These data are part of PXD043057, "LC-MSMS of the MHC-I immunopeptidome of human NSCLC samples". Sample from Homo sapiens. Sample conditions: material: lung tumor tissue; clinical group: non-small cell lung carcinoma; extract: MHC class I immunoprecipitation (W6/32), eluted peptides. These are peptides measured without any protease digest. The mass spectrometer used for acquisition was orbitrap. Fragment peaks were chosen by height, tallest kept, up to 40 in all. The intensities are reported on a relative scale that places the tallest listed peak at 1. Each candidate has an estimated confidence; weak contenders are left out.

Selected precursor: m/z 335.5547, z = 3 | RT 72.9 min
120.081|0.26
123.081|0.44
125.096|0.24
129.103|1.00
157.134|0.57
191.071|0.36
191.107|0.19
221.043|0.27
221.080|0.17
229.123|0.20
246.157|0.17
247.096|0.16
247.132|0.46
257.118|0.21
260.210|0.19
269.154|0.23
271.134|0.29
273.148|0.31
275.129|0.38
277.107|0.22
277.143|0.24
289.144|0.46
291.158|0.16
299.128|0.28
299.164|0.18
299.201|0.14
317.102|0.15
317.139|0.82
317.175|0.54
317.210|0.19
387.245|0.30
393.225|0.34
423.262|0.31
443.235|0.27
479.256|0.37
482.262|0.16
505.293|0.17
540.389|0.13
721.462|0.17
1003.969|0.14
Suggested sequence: VAIAKVKLY
Match confidence: 90%
Formula: C49H85N11O11; Mass error: -0.7 ppm; Protein match: Sphingosine 1-phosphate receptor 2 (S1PR2, O95136); Location: 132-140; Organism: Homo sapiens; Precursor neutral mass: 1003.642 Da
Peak labels: y3 = 423.262 | y4-17 = 505.293 | y6 = 721.462